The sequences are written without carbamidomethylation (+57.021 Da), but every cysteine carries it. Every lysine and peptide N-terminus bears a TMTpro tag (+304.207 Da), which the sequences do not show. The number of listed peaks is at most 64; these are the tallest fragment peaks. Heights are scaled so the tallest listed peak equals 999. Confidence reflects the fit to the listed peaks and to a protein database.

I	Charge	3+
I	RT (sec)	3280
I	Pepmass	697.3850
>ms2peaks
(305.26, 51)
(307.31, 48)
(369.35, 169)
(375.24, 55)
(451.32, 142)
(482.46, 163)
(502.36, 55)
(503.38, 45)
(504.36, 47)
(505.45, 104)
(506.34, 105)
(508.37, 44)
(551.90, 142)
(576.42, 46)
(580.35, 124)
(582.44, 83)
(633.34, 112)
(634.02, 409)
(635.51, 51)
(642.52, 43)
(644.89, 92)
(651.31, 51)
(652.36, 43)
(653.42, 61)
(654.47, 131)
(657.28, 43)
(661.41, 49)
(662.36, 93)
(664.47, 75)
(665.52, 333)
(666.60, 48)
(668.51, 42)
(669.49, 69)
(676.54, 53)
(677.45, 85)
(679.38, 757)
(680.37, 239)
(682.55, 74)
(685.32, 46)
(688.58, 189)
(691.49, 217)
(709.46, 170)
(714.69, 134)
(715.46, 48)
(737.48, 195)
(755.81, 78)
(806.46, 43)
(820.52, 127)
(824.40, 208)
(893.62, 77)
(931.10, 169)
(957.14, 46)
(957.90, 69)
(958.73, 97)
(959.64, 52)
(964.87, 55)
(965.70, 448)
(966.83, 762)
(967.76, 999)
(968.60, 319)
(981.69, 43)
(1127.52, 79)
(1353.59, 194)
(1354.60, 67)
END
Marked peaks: 451.32: y1 +K, 580.35: y2 +E, 824.40: y4 +DE, 1127.52: y7 +STD, 1353.59: y9 +PE, 677.45: y9++, 737.48: b1 +K, 369.35: b1++, 482.46: b3++ +PE, 576.42: b5++ +ST, 634.02: b6++ +D, 755.81: b8++ +DE, 820.52: b9++ +E, 709.46: y3 or a1, 1354.60: y9 iso1
Best candidate: KPESTDDEEK (confidence 99%)
Chemical formula: C71[13C]21H151N15[15N]6O32; Share of listed intensity explained: 24%; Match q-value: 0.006; Precursor neutral mass: 2089.133 Da; Stretches of unproven order: P2-E3, S4-T5, D7-E8

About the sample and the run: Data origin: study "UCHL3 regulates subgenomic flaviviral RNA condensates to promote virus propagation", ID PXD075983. In terms of species, the sample is from Homo sapiens. The sample: strain: HEK293; material: streptavidin pulldown of cell lysate; extract: biotinylated proteins (BASU proximity labelling, streptavidin enrichment); mixed conditions: ZIKV sfRNA-BoxB or control RNA motif, Zika virus or mock infection. Proteins were proteolysed with trypsin. The instrument in this experiment was Q Exactive HF; ions were fragmented by CID. Low-resolution MS/MS; allow 0.5 m/z on fragment masses.